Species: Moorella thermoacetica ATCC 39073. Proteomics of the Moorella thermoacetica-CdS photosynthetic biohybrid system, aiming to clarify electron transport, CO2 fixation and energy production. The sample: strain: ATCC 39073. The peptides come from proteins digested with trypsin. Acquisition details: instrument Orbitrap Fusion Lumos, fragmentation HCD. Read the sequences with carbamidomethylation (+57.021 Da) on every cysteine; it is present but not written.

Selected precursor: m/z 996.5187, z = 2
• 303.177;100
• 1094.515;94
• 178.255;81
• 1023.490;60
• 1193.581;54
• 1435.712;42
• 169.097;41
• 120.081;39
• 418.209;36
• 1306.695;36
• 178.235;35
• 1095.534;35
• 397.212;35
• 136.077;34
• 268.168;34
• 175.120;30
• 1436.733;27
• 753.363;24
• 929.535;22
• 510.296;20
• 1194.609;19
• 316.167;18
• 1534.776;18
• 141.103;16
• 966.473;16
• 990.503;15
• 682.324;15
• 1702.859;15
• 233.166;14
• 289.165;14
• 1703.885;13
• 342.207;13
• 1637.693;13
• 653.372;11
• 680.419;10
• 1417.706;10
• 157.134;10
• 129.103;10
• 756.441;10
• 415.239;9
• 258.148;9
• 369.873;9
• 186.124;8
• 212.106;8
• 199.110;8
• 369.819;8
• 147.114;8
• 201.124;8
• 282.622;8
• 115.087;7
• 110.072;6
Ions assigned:
175.120 y1 +R
303.177 y3 +GA
418.209 y4 +D
682.324 y6 +TY
753.363 y7 +A
966.473 y9 +NV
1023.490 y10 +G
1094.515 y11 +A
1193.581 y12 +V
1306.695 y13 +L
1435.712 y14 +E
1534.776 y15 +V
1702.859 y17 +PA
1417.706 y14-H2O
115.087 a2
141.103 PA-CO internal
169.097 PA internal
268.168 PAV internal
316.167 AFP internal
342.207 VEL internal
397.212 PAVE internal
415.239 FPAV internal
510.296 PAVEL internal
120.081 F immonium
136.077 Y immonium
Peptide call: AAFPAVELVAGNVATYDGAR [0.99]
Modifications: none
Calculated mass: 1991.0112 Da
Precursor mass error: +5.8 ppm
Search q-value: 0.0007
Observed mass: 1991.023 Da